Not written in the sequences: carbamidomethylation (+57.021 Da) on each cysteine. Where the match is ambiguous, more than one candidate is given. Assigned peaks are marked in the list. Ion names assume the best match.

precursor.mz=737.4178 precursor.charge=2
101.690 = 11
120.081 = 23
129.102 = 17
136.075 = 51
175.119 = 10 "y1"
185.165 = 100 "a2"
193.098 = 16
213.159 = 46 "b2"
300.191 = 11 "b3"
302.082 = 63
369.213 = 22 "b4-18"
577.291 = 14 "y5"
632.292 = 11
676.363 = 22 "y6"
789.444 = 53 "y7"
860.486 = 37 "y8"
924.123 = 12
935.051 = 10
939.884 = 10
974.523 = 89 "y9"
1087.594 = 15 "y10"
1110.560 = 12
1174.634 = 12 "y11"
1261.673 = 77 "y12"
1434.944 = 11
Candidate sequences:
1. VISSINALVDSSLR - high, 99%
PTMs: none; Calculated monoisotopic mass: 1472.8199 Da; Error: +0.8 ppm; Share of listed intensity explained: 67%; Source protein: histidine kinase (BSQ49_10240, A0A3S6QWH3); Residues: 125-138; Observed mass: 1472.821 Da

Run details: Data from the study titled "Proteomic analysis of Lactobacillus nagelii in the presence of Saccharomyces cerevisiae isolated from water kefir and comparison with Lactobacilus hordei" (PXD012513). The sample: organism: Liquorilactobacillus hordei; strain: TMW 1.1822; material: whole culture cells; treatment: none (single culture); time: 10 hour; medium: water kefir medium. For digestion, trypsin was used. MS2 spectra: HCD, acquired on Q Exactive HF.